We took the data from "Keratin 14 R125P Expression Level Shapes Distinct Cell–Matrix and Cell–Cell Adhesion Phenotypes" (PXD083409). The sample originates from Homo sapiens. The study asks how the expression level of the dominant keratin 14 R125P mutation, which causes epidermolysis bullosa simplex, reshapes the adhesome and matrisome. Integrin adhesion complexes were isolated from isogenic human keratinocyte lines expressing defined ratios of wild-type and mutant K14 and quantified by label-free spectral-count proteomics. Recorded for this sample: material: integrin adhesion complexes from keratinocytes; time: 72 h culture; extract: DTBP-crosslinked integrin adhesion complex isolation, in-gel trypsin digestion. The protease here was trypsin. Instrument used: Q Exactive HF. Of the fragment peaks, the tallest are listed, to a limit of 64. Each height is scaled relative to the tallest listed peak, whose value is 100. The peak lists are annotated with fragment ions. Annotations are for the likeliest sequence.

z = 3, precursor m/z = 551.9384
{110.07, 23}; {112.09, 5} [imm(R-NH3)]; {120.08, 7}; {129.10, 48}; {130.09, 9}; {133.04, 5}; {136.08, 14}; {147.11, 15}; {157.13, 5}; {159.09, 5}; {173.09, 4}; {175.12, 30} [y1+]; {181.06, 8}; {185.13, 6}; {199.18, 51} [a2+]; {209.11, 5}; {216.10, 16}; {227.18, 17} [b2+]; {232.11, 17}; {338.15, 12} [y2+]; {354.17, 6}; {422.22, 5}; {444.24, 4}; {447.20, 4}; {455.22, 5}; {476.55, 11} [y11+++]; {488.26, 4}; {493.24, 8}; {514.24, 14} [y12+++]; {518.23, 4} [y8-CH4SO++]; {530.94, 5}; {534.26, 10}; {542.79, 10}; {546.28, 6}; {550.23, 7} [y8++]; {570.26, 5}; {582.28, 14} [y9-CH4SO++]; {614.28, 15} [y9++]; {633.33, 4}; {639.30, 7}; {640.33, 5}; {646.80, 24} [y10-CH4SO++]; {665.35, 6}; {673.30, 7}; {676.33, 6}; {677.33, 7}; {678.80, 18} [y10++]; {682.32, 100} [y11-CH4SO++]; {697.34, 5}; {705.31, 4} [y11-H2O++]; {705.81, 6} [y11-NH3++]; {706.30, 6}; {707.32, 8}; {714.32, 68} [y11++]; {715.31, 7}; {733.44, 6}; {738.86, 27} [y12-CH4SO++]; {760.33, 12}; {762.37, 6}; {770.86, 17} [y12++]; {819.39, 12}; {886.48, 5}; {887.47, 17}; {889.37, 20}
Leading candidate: LLAEKEREM[Oxidation]AEM[Dioxidation]R
Confidence in the match: 90%
Modified residues: oxidation on M9 and dioxidation on M12 | Elemental formula: C66H116N20O25S2 | Mass error: +4.3 ppm | Bond coverage: 7 of 12 | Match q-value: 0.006 | Protein's organism: Homo sapiens | Residues the ladder does not order: E6-E11